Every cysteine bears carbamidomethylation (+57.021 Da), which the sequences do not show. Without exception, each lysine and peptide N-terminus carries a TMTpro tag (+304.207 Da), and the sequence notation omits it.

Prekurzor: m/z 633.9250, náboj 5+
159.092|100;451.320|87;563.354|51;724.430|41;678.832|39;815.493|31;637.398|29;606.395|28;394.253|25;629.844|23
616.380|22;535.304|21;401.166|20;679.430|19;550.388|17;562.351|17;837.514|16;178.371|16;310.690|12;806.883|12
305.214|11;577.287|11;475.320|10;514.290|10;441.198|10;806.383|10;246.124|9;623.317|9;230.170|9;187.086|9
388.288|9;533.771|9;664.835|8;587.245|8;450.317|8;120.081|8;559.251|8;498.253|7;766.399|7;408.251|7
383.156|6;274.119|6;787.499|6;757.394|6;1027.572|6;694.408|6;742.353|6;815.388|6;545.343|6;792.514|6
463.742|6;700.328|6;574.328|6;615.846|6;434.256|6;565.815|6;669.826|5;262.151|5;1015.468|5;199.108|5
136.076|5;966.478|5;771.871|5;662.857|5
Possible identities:
- RLSNASAS[Phospho]GQWSPTSDWILSWK (0.35)
- RLSNAS[Phospho]ASGQWSPTSDWILSWK (0.30)
- RLS[Phospho]NASASGQWSPTSDWILSWK (0.20)
Measured neutral mass: 3164.589 Da
Assignments, taking the likeliest candidate: Imm-W (159.09); PT internal (199.11); WS-CO internal (246.12); WS internal (274.12); cleaved tag (305.21); y2-NH3^2+ (310.69); PTSD internal (401.17); y1 (451.32); b9-H3PO4^2+ (565.82); b8-H2O^2+ (577.29); PTSDW internal (587.25); b10-H3PO4^2+ (629.84); y2 (637.40); b10-H2O^2+ (669.83); b10^2+ (678.83); PTSDWI internal (700.33); y3 (724.43); b12-H3PO4^2+ (766.40); b11^2+ (771.87); b12-H2O^2+ (806.38); b12-H2O^2+ M+1 (806.88); b12^2+ (815.39); y4 (837.51); b16-H3PO4^2+ (966.48); b16^2+ (1015.47)

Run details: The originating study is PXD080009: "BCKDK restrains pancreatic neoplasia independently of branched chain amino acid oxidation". The sample was prepared from Mus musculus. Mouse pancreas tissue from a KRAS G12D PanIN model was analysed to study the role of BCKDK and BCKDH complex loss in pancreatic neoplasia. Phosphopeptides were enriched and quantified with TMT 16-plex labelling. Experimental condition: material: pancreas tissue; extract: phosphopeptide enrichment (Fe-NTA). Protein cleavage by trypsin. Data were collected with HCD fragmentation on Orbitrap Fusion Lumos.